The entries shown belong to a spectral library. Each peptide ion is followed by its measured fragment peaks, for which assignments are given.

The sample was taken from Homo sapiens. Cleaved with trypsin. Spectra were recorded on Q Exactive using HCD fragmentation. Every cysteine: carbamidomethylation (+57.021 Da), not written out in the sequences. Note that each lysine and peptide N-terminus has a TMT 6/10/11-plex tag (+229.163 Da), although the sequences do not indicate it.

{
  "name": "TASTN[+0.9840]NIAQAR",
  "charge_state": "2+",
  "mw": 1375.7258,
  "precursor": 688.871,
  "moz": [1220.614,1219.613,1218.625,1203.579,1202.600,1201.576,1147.571,1047.518,1046.529,1003.522,976.478,975.489,933.467,932.494,904.487,888.452,819.405,787.401,705.362,679.870,672.381,671.388,666.858,590.337,558.334,489.288,474.333,473.331,459.308,458.301,457.298,445.255,402.259,376.275,374.261,358.230,344.214,343.255,331.218,317.204,315.260,303.223,287.193,248.181,246.156,245.182,230.171,230.115,229.168,229.131,213.088,200.104,188.160,186.153,186.124,175.156,175.119,173.150,158.093,136.076,116.071,112.088,110.072,101.072],
  "RelativeIntensity": [349,315,135,58,83,51,93,78,152,115,30,99,53,145,70,57,431,49,308,63,500,224,49,59,54,73,430,300,112,75,48,52,91,145,31,71,52,105,182,48,70,100,61,225,263,59,999,52,30,56,80,52,112,45,43,89,466,61,146,87,77,77,161,89],
  "label": ["","","","","b_10","","","","y_10","b_8","","y_9","","b_7","","y_8","b_6","y_7","b_5","p-H2O++","y_6","","","b_4","y_5","b_3","","","","","","y_4","b_2","","a_2","","","","b_1","","","a_1","","","y_2","","whole tag","","","y_2-NH3","","internal-AQ","","","","","y_1","","y_1-NH3","","","imm R-NH3","","imm Q"]
}
Confidence: 98%

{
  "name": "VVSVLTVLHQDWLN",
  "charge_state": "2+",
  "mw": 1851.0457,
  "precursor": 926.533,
  "moz": [1040.695,985.553,933.399,909.601,899.613,883.583,828.541,812.368,810.529,803.969,795.334,789.965,784.517,781.965,781.455,739.439,727.493,710.922,710.418,702.413,701.920,680.313,653.411,652.319,614.409,597.893,596.398,589.380,586.420,575.383,567.232,539.235,515.343,513.336,497.327,494.236,489.359,455.303,430.173,428.308,414.773,413.145,405.768,381.152,379.210,376.277,363.141,345.197,343.255,329.239,301.244,272.176,266.125,251.151,249.098,248.181,244.093,230.171,223.157,159.092,155.093,136.076,120.081,110.072],
  "RelativeIntensity": [569,40,47,540,50,58,652,58,437,50,36,113,87,81,47,36,494,680,35,73,46,59,186,51,393,116,96,144,70,43,62,53,224,35,43,102,45,155,107,205,90,44,158,285,59,114,80,36,39,322,170,43,172,125,42,95,88,458,36,113,71,73,47,999],
  "label": ["b_8","","","b_7-H2O","","","b_6","y_6","b_6-H2O","b_12++","","","","","","","b_5","b_11++","","b_11-NH3++","b_11-H2O++","","b_10++","","b_4","","b_4-H2O","b_9++","","","internal-HQDW","","b_3","","b_3-H2O","internal-LHQD","","","internal-QDW","b_2","","","","internal-HQD","internal-LHQ","","","","","b_1","a_1","","internal-HQ","internal-LH","","","internal-QD","whole tag","internal-LH-CO","imm W","","","","imm H"]
}
Confidence: 99%

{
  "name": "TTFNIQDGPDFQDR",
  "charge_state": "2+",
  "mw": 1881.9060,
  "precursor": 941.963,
  "moz": [1725.808,1724.808,1552.695,1433.848,1319.656,1318.652,1223.728,1152.686,1106.556,1060.434,1049.551,954.587,934.525,933.454,841.500,834.376,823.483,817.351,806.461,778.475,744.448,693.379,673.410,579.334,576.360,565.275,551.341,528.230,505.319,480.281,462.272,432.267,431.179,413.168,376.277,365.219,360.141,345.197,342.130,337.210,331.218,324.120,316.116,303.224,294.181,287.192,282.182,270.145,259.093,241.083,230.171,213.087,211.145,199.108,195.077,188.160,183.150,181.098,176.160,175.119,169.098,120.081,110.072,102.055],
  "RelativeIntensity": [71,41,33,39,38,37,33,386,38,34,230,64,63,76,999,521,33,53,91,51,74,202,630,66,37,320,48,66,83,37,60,77,178,482,234,35,136,34,665,61,100,70,39,51,55,44,245,47,49,78,391,119,197,62,44,38,126,86,33,244,61,60,52,45],
  "label": ["","","y_13","","b_10 isotope","b_10","","","","y_9-NH3","b_7","","b_6","p-NH3++","","y_7","","y_7-NH3","b_5","","","b_4","","b_3","","y_4","a_3","","","","","b_2","","","","","","","","","b_1","","","a_1","","","","","","","whole tag","","","","","","","","","y_1","","imm F","",""]
}
Confidence: 99%

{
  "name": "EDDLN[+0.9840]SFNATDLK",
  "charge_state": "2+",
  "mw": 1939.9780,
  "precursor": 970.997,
  "moz": [1783.906,1782.909,1781.865,1611.801,1610.833,1452.646,1440.683,1341.642,1239.631,1165.525,1124.617,1077.524,1076.528,1030.552,989.457,978.542,977.525,962.497,961.496,939.480,901.516,878.451,847.445,817.380,788.436,720.363,718.419,717.397,708.810,705.438,702.351,699.452,653.338,604.390,598.416,595.295,589.268,562.292,499.346,489.361,481.228,474.240,423.223,400.277,376.277,366.207,359.212,331.217,329.239,301.244,288.204,247.131,230.171,213.089,188.160,175.119,173.151,156.077,138.055,136.076,120.082,110.072,102.055,101.072],
  "RelativeIntensity": [124,102,60,59,69,102,62,68,107,62,271,86,81,90,83,83,72,305,236,62,67,149,73,478,150,69,69,109,80,70,113,83,82,90,128,87,558,63,239,441,59,207,91,251,401,58,153,64,210,173,132,64,999,60,66,340,64,111,67,215,82,209,67,57],
  "label": ["","","","","","b_11","","","","b_8","y_8","","","","","","","","","","","","","b_5","","","","","","y_4","b_4","","","y_3","","","b_3","","","y_2","","b_2","","","y_1","","b_1","a_1","","","","","whole tag","","","","","","","","imm F","","imm E",""]
}
Confidence: 99%

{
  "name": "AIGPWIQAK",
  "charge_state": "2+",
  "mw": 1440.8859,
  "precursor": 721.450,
  "moz": [1287.697,1286.723,1284.764,1283.689,1282.702,1281.681,1267.713,1212.709,1210.652,1141.695,1028.611,995.593,976.513,971.598,950.559,879.523,867.529,863.523,862.522,839.543,766.439,765.438,762.474,754.444,747.435,726.451,688.457,679.398,678.404,675.433,674.408,577.353,575.372,561.354,558.342,490.319,473.332,471.314,464.271,447.314,436.277,426.254,414.291,386.299,377.240,376.276,343.255,341.163,317.202,301.207,289.207,284.138,273.213,248.181,230.170,188.160,183.150,176.160,175.119,173.150,159.092,120.081,110.071,100.104],
  "RelativeIntensity": [36,96,305,125,123,52,36,37,41,58,134,43,102,81,45,38,73,63,52,35,65,35,52,116,35,90,86,40,42,38,54,66,167,72,40,73,51,135,205,152,129,33,165,75,36,221,62,46,251,366,88,41,145,110,999,118,34,79,69,35,51,72,56,36],
  "label": ["","","","","","","","","","y_8","y_7","b_7","","y_6","","","b_6","","","","","","","b_5","","a_5","y_4","","","","","","y_3","","y_3-NH3","","","b_3","","y_2","","","b_2","a_2","","y_1","","internal-GPW","","b_1","","","a_1","","whole tag","","","","","","imm W","","",""]
}
Confidence: 99%